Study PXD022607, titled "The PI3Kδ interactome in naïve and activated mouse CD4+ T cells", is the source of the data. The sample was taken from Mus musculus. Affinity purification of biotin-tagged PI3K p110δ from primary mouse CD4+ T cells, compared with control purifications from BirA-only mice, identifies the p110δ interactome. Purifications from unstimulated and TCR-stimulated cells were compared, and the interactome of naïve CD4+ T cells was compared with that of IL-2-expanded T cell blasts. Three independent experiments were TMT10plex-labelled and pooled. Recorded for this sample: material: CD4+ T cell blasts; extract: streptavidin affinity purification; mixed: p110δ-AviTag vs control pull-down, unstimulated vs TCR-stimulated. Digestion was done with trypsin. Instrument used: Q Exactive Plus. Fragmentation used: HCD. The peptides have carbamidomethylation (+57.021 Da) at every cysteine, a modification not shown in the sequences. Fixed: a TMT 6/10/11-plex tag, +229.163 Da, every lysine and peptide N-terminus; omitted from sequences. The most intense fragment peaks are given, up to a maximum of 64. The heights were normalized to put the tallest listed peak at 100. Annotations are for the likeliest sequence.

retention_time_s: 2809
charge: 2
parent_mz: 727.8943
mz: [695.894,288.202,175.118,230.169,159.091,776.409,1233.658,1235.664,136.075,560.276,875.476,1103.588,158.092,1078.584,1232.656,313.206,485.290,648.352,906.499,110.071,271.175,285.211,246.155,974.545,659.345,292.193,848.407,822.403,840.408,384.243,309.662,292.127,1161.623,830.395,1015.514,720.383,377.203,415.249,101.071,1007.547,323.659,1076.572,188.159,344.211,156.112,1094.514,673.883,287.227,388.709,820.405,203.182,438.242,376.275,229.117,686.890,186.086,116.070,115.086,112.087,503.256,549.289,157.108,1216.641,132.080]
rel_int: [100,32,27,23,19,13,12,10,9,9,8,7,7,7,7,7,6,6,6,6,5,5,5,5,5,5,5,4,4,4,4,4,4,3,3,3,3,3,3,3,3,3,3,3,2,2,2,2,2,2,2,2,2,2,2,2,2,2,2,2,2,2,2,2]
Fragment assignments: 695.894 -> precursor-CH4SO++, 288.202 -> y_2+, 175.118 -> y_1+, 230.169 -> cleaved tag, 776.409 -> b_5-CH4SO+, 136.075 -> imm(Y), 875.476 -> b_6-CH4SO+, 1103.588 -> b_8-CH4SO+, 158.092 -> y_1-NH3+, 1078.584 -> y_9+, 485.290 -> b_3-CH4SO+, 648.352 -> b_4-CH4SO+, 906.499 -> y_7+, 271.175 -> y_2-NH3+, 974.545 -> b_7-CH4SO+, 822.403 -> b_5-H2O+, 840.408 -> b_5+, 384.243 -> b_2-CH4SO+, 377.203 -> b_1+, 101.071 -> imm(Q), 1007.547 -> y_8+, 112.087 -> imm(R-NH3), 549.289 -> b_3+, 157.108 -> y_1-H2O+
Candidate sequences:
  M(+15.99)ATYQVVELR (confident, 99%)
PTMs: oxidation on M1
Calculated monoisotopic mass: 1453.7802 Da
Matched intensity: 64%
Precursor neutral mass: 1453.774 Da